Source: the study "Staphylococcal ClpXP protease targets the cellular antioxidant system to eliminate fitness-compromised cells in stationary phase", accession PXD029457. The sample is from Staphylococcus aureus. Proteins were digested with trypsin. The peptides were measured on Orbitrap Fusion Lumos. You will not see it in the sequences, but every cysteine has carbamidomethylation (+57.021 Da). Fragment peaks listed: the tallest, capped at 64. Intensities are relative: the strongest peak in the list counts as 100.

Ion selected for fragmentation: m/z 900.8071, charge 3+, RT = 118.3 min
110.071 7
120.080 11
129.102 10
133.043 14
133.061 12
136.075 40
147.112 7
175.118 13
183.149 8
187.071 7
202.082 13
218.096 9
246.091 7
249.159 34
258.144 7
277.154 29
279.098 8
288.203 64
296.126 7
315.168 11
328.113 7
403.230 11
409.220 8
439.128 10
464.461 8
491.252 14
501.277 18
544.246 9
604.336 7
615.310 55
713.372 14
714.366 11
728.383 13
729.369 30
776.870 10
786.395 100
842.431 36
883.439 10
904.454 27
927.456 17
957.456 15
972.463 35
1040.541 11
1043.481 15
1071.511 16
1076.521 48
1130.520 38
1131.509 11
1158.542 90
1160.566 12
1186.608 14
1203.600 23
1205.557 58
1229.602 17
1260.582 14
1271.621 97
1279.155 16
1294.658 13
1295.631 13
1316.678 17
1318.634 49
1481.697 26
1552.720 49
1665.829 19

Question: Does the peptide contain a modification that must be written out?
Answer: No.

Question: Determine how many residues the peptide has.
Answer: Length: 23 residues.

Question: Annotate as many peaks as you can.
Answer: 136.075 is imm Y; 175.118 is y_1+; 202.082 is SN internal; 218.096 is MN-CO internal; 246.091 is MN internal; 249.159 is a_2+; 277.154 is b_2+; 288.203 is y_2+; 315.168 is ISN internal; 328.113 is PDD internal; 403.230 is y_3+; 491.252 is b_4+; 604.336 is b_5+; 615.310 is y_5+; 728.383 is y_6+; 842.431 is y_7+; 927.456 is y_16-H2O++; 957.456 is y_8+; 1040.541 is y_18-NH3++; 1071.511 is y_9+; 1158.542 is y_10+; 1203.600 is b_10+; 1271.621 is y_11+; 1316.678 is b_11+

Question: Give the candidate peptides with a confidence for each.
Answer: YIVDIKPEMNLIISNDNLPDDIR - 99%